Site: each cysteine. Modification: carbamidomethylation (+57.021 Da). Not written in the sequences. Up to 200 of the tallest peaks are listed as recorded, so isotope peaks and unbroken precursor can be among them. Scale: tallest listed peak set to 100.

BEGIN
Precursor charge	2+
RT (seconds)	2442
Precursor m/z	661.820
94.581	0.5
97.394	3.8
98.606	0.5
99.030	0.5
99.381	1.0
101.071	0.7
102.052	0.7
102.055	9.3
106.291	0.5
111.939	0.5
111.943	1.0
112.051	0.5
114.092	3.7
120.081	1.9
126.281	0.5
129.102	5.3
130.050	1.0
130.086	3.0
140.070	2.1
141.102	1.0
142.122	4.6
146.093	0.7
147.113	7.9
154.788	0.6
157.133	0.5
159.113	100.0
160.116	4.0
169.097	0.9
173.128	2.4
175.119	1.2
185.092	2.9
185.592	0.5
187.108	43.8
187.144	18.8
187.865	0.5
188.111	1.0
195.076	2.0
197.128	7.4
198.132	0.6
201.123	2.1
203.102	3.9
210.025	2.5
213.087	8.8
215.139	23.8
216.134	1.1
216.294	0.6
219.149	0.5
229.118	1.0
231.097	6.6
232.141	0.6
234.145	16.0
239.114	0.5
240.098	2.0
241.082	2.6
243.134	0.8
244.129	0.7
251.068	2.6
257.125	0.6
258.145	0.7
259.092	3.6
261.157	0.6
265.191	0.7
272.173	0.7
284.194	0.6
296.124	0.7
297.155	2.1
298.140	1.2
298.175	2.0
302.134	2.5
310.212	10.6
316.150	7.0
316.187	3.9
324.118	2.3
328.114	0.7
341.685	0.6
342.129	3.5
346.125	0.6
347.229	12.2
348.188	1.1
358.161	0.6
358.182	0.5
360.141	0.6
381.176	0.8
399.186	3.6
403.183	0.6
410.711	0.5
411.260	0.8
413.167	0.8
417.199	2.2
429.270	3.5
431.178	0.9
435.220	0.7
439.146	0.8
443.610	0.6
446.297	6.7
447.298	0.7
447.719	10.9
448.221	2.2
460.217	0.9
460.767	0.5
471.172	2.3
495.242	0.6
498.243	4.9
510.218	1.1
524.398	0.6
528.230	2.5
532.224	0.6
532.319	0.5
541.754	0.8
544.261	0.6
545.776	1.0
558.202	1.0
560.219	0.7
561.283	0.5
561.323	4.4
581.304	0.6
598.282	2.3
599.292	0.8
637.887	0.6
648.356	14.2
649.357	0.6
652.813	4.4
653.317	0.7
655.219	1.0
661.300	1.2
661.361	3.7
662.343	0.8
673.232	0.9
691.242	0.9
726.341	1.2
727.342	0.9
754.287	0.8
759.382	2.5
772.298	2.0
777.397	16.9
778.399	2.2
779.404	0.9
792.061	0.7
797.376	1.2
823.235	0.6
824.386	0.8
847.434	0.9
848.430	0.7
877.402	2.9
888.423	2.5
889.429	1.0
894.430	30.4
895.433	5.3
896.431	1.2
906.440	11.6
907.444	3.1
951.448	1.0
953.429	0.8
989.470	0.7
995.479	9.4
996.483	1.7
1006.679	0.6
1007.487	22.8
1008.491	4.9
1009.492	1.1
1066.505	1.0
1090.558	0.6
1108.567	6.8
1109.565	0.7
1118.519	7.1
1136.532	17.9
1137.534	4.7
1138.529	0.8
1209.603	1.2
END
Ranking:
  SVETEESDVLSK, probability 99%
Theoretical neutral mass: 1321.6249 Da | Intensity explained: 62% | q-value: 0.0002 | From protein: 40S ribosomal protein S8 (PLOB_00047045, A0ABN8PTR2) | Position in protein: 141-152 | Residues whose order the peaks leave open: S1-V2
Interpreted peaks: 147.113 is y1 | 234.145 is y2 | 347.229 is y3 | 446.297 is y4 | 561.323 is y5 | 648.356 is y6 | 777.397 is y7 | 906.440 is y8 | 1007.487 is y9 | 1136.532 is y10 | 187.108 is b2 | 316.150 is b3 | 417.199 is b4 | 129.102 is y1-H2O | 130.086 is y1-NH3 | 216.134 is y2-H2O | 429.270 is y4-NH3 | 759.382 is y7-H2O | 888.423 is y8-H2O | 989.470 is y9-H2O | 495.242 is y9-H2O^2+ | 1118.519 is y10-H2O | 169.097 is b2-H2O | 298.140 is b3-H2O | 399.186 is b4-H2O | 528.230 is b5-H2O | 159.113 is a2 | 652.813 is parent-H2O^2+ | 173.128 is int. LS-CO | 201.123 is int. LS | 203.102 is int. ET-CO | 213.087 is int. ET-H2O | 229.118 is int. VE | 231.097 is int. ET | 241.082 is int. EE-H2O | 259.092 is int. EE | 302.134 is int. SDV | 328.114 is int. EES-H2O | 342.129 is int. ETE-H2O | 346.125 is int. EES | 360.141 is int. ETE | 431.178 is int. ESDV | 102.055 is imm. E | 160.116 is a2 M+1 | 188.111 is b2 M+1 | 447.298 is y4 M+1 | 649.357 is y6 M+1 | 653.317 is parent-H2O^2+ M+1 | 778.399 is y7 M+1 | 779.404 is y7 M+2 | 889.429 is y8-H2O M+1 | 907.444 is y8 M+1 | 1008.491 is y9 M+1 | 1009.492 is y9 M+2 | 1137.534 is y10 M+1 | 1138.529 is y10 M+2

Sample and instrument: The analysed material came from Porites lobata. Recorded for this sample: material: coral fragment; extract: host S9 post-mitochondrial protein fraction, tryptic digest. Protease for the digest: trypsin. Spectra were recorded on Q Exactive using HCD fragmentation.